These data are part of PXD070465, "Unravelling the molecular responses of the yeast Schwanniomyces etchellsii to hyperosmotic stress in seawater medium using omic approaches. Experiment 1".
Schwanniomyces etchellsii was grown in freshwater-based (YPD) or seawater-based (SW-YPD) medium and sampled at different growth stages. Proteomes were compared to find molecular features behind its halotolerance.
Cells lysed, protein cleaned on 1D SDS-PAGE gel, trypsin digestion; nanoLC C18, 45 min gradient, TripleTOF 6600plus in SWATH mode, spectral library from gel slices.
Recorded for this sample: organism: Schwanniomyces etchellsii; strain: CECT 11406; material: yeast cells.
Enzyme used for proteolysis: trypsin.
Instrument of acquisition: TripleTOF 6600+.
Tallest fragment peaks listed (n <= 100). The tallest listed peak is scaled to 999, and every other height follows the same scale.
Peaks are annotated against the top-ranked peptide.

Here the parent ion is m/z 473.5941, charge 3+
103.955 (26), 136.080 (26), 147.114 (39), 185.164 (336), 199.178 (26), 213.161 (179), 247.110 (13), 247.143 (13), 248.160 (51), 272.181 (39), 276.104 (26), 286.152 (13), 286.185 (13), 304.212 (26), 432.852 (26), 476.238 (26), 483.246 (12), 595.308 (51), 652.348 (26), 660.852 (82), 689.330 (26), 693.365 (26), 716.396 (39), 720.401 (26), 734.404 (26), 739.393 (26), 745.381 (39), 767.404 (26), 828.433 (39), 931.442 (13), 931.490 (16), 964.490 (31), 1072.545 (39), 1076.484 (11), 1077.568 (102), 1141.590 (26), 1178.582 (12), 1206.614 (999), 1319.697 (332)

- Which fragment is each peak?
  147.114 y1; 248.160 y2; 693.365 y7; 964.490 y9; 1077.568 y10; 1206.614 y11; 1319.697 y12; 213.161 b2; 595.308 y11-NH3^2+; 185.164 a2

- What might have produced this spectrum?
  VLEIRDSGIGMTK, firm

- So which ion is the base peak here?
  It is y11 at m/z 1206.614: the last 11 residues (EIRDSGIGMTK), charge 1+.

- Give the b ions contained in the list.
  b2.

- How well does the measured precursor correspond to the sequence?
  The theoretical value, m/z 473.5939, yields a relative error of +0.4 ppm.